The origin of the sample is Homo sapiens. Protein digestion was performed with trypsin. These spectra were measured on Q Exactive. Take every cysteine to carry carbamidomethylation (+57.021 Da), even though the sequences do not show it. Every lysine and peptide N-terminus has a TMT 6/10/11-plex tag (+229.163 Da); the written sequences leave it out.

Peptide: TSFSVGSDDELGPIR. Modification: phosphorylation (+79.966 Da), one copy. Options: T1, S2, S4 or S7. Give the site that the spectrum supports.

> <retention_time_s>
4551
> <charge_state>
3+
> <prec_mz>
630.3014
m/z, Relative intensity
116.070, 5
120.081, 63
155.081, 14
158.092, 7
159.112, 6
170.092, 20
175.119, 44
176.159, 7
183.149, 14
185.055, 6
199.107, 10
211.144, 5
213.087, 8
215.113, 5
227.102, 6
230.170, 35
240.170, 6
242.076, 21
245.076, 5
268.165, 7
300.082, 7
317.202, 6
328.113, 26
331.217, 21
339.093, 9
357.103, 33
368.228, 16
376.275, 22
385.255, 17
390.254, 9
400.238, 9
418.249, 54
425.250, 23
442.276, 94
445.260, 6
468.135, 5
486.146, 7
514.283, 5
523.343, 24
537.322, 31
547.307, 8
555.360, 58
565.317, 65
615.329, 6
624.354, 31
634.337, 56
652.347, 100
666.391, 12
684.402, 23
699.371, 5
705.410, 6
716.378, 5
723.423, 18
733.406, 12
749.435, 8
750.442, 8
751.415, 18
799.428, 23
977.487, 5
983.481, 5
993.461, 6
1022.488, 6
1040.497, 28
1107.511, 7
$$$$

Evidence: b4 at 652.347 and b5 at 751.415. Fits S7. Does not fit S4. b2 at 418.249, b3 at 565.317 and b4 at 652.347 can be explained by S7 but not by S2. S7, not T1, is consistent with b2 at 418.249, b3 at 565.317 and b4 at 652.347. The site is S7, and the peptide is written TSFSVGS[+79.9663]DDELGPIR.

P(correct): 99%
Explained peaks:
652.347 → b4
442.276 → y4
565.317 → b3
120.081 → imm(F)
555.360 → y5
634.337 → b4-H2O
418.249 → b2
175.119 → y1
230.170 → whole tag
537.322 → a3
624.354 → a4
1040.497 → y10-H3PO4
684.402 → y6
425.250 → y4-NH3
799.428 → y7
331.217 → b1
751.415 → b5
723.423 → a5
385.255 → y3
368.228 → y3-NH3
155.081 → int(GP)
183.149 → int(PI-CO)
666.391 → y6-H2O
733.406 → b5-H2O
390.254 → a2
400.238 → b2-H2O
547.307 → b3-H2O
1107.511 → b9-H3PO4
268.165 → int(LGP)
158.092 → y1-NH3
245.076 → int(DE)
211.144 → int(PI)
983.481 → y9-H3PO4